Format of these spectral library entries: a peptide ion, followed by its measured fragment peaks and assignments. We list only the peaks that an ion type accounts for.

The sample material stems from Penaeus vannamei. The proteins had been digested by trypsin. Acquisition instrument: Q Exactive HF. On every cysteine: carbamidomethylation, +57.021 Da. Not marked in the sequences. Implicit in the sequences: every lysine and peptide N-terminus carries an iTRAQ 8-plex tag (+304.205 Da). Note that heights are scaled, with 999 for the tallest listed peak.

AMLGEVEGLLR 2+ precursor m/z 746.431
1) 158.093;98 (y1-NH3)
2) 175.119;770 (y1)
3) 271.177;135 (y2-NH3)
4) 376.247;999 (b1)
5) 458.309;412 (y4)
6) 479.293;123 (a2)
7) 507.288;370 (b2)
8) 620.384;143 (b3)
9) 686.424;209 (y6)
10) 872.484;403 (y8)
11) 985.566;270 (y9)
12) 1091.577;110 (b8)
13) 1116.610;434 (y10)
Posterior probability: 99%